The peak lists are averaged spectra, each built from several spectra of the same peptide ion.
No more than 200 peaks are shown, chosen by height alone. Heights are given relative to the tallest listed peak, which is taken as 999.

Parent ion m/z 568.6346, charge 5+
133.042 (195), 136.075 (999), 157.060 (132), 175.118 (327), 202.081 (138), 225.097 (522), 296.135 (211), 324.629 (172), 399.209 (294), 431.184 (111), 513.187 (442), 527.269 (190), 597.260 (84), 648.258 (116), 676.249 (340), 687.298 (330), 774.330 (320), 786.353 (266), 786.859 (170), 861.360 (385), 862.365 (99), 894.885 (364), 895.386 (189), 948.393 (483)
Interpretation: SHAC[Carbamidomethyl]GYSNSSGC[Carbamidomethyl]GRPQNASSSC[Carbamidomethyl]QSHR
Chance of being right: 0.99
Modified residues: carbamidomethylation on C4, carbamidomethylation on C12 and carbamidomethylation on C22
Labelled peaks:
imm(C(cam)): 133.042
imm(Y): 136.075
y1: 175.118
int. SN: 202.081
b2: 225.097
b3: 296.135
y3: 399.209
y7++: 431.184
b5: 513.187
y4: 527.269
a6: 648.258
b6: 676.249
y5: 687.298
y6: 774.330
y14++: 786.353
y14++ iso1: 786.859
y7: 861.360
y7 iso1: 862.365
y16++: 894.885
y16++ iso1: 895.386
y8: 948.393

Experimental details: In terms of species, the sample is from Homo sapiens. Dissociation method: HCD.